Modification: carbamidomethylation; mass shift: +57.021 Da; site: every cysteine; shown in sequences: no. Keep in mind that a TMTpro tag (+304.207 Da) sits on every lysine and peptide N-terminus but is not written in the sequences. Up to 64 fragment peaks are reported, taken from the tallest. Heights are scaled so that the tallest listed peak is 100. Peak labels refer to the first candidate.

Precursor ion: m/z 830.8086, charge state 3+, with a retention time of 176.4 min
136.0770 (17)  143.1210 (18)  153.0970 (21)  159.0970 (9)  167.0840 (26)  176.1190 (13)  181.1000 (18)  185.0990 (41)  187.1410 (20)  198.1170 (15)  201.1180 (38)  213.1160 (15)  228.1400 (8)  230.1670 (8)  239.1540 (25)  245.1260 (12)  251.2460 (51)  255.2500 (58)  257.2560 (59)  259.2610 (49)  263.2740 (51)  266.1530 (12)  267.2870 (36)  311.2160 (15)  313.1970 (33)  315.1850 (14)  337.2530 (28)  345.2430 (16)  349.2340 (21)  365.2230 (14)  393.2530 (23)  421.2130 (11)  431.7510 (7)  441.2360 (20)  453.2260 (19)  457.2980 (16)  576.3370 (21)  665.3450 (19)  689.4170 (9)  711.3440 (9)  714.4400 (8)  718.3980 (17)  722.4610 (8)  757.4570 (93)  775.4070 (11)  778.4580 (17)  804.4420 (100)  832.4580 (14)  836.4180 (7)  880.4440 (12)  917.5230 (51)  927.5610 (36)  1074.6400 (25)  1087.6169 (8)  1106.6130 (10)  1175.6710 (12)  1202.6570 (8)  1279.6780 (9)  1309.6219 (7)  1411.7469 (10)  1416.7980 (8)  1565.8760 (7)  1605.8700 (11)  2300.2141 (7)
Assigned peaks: 757.4570 is y7, 927.5610 is y9 +GI, 1074.6400 is y10 +F, 1175.6710 is y11 +T, 576.3370 is b3 +DGV, 689.4170 is b4 +L, 804.4420 is b5 +D, 917.5230 is b6 +I, 1087.6169 is b8 +LG, 1202.6570 is b9 +D, 1416.7980 is b11 +LT, 245.1260 is y2-NH3, 778.4580 is y15-H2O++
What it could be:
  DGVLDILGDLTFGIPSVIVSR (firm)
Modifications: only the fixed ones
Chemical formula: C107[13C]7H189N25[15N]2O34
Monoisotopic mass: 2489.4066 Da
Precursor neutral mass: 2489.404 Da

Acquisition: The sample derives from Cricetulus griseus. The sample: run type: fraction series; strain: CHO-K1 GS; material: cells; extract: tryptic peptides, high pH reversed-phase fraction; fraction: fraction 4. The protein sample was treated with trypsin for digestion. MS used: timsTOF Pro.